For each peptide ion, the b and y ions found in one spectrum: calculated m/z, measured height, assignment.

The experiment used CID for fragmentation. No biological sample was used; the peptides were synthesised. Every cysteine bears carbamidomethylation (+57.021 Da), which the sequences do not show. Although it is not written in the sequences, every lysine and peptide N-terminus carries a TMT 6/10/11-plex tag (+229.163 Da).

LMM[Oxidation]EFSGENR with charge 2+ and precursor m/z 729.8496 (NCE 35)
289.16   909 "y2"
343.25   969 "b1"
418.20   20 "y3"
419.69   20 "y7²⁺"
474.29   430 "b2"
475.23   210 "y4"
493.21   50 "y8²⁺"
558.73   340 "y9²⁺"
562.26   180 "y5"
621.33   170 "b3"
709.33   869 "y6"
750.37   430 "b4"
838.37   150 "y7"
897.44   300 "b5"
984.47   260 "b6"
985.40   350 "y8"
1041.49   50 "b7"
1116.44   869 "y9"
1170.54   999 "b8"
1284.58   250 "b9"

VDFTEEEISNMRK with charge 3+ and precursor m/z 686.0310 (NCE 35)
329.24   70 "b1"
332.21   20 "y3²⁺"
376.28   140 "y1"
389.23   20 "y4²⁺"
432.75   30 "y5²⁺"
444.27   300 "b2"
489.29   460 "y6²⁺"
532.38   20 "y2"
553.81   230 "y7²⁺"
591.33   70 "b3"
618.33   190 "y8²⁺"
663.42   20 "y3"
692.38   70 "b4"
733.38   100 "y10²⁺"
777.46   30 "y4"
806.91   649 "y11²⁺"
821.42   180 "b5"
840.91   100 "b12²⁺"
864.49   400 "y5"
950.47   999 "b6"
977.58   20 "y6"
1079.51   230 "b7"
1106.62   20 "y7"
1192.59   30 "b8"

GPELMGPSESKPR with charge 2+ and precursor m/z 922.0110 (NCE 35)
272.17   20 "y2"
287.19   80 "b1"
384.24   30 "b2"
513.29   729 "b3"
515.30   20 "y7²⁺"
543.81   40 "y8²⁺"
609.33   30 "y9²⁺"
626.37   589 "b4"
629.43   70 "y3"
665.87   120 "y10²⁺"
716.46   739 "y4"
730.39   50 "y11²⁺"
757.41   639 "b5"
778.92   380 "y12²⁺"
786.43   330 "b11²⁺"
814.43   340 "b6"
834.96   160 "b12²⁺"
845.50   220 "y5"
932.54   40 "y6"
998.52   70 "b8"
1029.59   440 "y7"
1086.61   999 "y8"
1127.56   450 "b9"
1214.59   50 "b10"
1217.65   549 "y9"
1330.73   440 "y10"
1459.78   30 "y11"
1556.83   210 "y12"
1571.85   70 "b11"
1668.90   60 "b12"

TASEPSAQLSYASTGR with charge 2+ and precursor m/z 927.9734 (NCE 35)
331.22   70 "b1"
402.26   110 "b2"
420.22   30 "y4"
489.29   140 "b3"
491.26   30 "y5"
570.79   10 "y11²⁺"
618.33   490 "b4"
619.31   50 "y12²⁺"
654.32   40 "y6"
683.83   10 "y13²⁺"
715.38   30 "b5"
741.35   100 "y7"
802.41   50 "b6"
854.44   100 "y8"
873.45   529 "b7"
982.50   60 "y9"
1001.51   110 "b8"
1053.53   50 "y10"
1114.59   110 "b9"
1140.56   40 "y11"
1201.63   40 "b10"
1237.62   999 "y12"
1364.69   30 "b11"
1366.66   110 "y13"
1435.73   90 "b12"
1453.69   170 "y14"
1522.76   20 "b13"
1524.73   150 "y15"
1680.83   30 "b15"

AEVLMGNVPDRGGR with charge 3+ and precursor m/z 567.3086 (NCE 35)
175.12   90 "y1"
223.14   699 "y4²⁺"
232.14   10 "y2"
289.16   170 "y3"
301.21   90 "b1"
329.17   170 "y6²⁺"
378.71   90 "y7²⁺"
430.25   240 "b2"
435.73   70 "y8²⁺"
445.26   170 "y4"
464.24   120 "y9²⁺"
529.32   529 "b3"
560.29   150 "y5"
586.30   80 "y11²⁺"
635.84   270 "y12²⁺"
642.40   919 "b4"
657.34   250 "y6"
700.36   280 "y13²⁺"
706.38   100 "b11²⁺"
734.89   70 "b12²⁺"
756.41   50 "y7"
763.40   549 "b13²⁺"
773.44   999 "b5"
830.46   230 "b6"
870.45   20 "y8"
927.48   50 "y9"
944.51   410 "b7"
1043.58   130 "b8"
1255.66   250 "b10"